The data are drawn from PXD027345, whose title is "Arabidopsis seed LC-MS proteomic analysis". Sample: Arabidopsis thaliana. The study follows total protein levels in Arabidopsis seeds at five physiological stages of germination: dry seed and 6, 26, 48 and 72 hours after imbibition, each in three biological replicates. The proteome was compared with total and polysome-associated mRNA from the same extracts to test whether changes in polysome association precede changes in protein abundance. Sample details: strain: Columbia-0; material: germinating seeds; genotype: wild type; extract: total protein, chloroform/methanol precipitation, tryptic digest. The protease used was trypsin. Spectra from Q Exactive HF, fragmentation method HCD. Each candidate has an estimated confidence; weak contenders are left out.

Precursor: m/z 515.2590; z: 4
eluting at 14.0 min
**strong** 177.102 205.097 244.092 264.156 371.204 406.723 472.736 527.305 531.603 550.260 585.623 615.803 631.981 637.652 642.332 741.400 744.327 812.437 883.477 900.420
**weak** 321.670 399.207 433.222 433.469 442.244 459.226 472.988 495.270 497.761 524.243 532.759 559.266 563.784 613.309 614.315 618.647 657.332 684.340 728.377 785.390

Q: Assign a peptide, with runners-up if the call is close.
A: FGVSRQEQDQAAVDSHRK
Posterior probability: 99%

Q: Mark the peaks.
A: y4 527.305, y4^2 264.156, y5 642.332, y5^2 321.670, y6 741.400, y6^2 371.204, y7 812.437, y7^2 406.723, y8 883.477, y8^2 442.244, y10^2 563.784, y15^3 585.623, y16^3 618.647, y17^3 637.652, b2 205.097, b9^2 524.243, y9-NH3^2 497.761, a2 177.102, internal QD 244.092

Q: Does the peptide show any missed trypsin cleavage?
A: The number of missed sites is 2: after R5 and R17.

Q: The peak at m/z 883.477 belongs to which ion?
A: At m/z 883.477 the ion is y8, which denotes the last 8 residues (AAVDSHRK), charge 1+.